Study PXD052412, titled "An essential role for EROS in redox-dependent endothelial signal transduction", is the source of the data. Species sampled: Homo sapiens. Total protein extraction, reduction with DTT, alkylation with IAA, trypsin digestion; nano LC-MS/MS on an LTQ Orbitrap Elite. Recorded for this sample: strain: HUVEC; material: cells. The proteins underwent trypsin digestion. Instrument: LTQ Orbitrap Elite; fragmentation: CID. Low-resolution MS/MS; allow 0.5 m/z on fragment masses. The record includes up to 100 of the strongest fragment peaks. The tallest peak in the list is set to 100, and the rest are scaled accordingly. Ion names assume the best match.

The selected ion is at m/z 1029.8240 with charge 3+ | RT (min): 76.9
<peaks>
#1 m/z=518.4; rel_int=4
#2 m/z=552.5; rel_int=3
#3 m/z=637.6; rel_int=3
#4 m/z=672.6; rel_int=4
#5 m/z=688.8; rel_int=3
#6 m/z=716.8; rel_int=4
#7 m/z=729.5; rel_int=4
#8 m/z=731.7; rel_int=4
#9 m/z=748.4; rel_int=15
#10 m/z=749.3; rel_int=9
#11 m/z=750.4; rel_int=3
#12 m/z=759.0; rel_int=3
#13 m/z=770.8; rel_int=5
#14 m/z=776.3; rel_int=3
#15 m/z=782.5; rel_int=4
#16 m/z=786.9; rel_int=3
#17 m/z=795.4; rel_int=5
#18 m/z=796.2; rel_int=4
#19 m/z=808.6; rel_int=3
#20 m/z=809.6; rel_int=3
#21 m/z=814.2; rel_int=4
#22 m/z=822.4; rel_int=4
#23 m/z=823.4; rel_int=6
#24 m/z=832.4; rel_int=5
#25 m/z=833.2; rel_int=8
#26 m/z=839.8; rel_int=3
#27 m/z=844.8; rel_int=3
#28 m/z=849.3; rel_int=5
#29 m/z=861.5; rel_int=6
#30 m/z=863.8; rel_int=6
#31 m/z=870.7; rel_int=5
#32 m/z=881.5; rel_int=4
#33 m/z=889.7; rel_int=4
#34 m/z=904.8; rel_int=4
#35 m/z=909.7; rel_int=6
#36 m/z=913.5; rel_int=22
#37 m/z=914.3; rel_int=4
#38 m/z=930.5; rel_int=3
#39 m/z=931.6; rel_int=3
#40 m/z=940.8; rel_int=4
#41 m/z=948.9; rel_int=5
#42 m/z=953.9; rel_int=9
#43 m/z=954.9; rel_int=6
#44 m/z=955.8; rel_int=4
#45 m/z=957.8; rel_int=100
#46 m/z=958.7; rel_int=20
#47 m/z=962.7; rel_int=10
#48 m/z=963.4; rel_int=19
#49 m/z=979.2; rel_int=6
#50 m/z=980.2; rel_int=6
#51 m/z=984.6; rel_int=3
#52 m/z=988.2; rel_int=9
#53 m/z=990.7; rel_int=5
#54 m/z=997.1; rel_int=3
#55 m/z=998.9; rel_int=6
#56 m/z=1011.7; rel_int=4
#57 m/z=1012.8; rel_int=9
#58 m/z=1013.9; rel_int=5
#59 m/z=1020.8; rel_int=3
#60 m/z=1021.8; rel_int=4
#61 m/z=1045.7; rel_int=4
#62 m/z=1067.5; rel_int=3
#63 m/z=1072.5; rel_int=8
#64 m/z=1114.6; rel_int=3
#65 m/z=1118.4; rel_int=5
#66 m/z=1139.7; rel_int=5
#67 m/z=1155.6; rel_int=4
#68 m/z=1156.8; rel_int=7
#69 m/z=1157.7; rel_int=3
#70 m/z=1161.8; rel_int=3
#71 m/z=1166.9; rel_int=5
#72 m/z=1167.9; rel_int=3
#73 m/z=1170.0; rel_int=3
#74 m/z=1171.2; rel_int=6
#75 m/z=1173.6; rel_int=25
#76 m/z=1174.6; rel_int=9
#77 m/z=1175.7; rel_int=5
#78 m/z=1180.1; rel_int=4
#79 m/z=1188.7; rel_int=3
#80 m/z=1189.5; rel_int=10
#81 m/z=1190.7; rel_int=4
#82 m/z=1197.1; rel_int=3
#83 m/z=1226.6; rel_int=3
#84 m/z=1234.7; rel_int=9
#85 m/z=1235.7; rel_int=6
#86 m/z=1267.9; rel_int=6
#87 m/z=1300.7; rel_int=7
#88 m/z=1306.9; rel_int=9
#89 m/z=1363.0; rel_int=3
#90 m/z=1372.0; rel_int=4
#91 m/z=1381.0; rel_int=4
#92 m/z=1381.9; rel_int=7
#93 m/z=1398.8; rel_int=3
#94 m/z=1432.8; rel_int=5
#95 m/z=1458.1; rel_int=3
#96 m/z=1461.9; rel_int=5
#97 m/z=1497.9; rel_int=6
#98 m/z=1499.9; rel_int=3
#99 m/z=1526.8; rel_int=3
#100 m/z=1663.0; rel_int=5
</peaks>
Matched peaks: y4 518.4 | b6 729.5 | y6 748.4 | y6 13C 749.3 | y7 861.5 | y16++ 957.8 | y17-H2O++ 1012.8 | b9 1045.7 | b10-H2O 1155.6 | b10 1173.6 | b10 13C 1174.6 | y10 1234.7 | y10 13C 1235.7 | b12 1398.8 | y12 1461.9 | b13 1497.9
Peptide call: NLVSWESQTQPQVQVQDEEITEDDLR via the M+1 peak, probability 80%; else NLVSWESQTQPQVQ[+0.9840]VQDEEITEDDLR, probability 5%; else none of these, probability 15%
Taxon: Homo sapiens; Precursor neutral mass: 3086.450 Da (M+1 peak)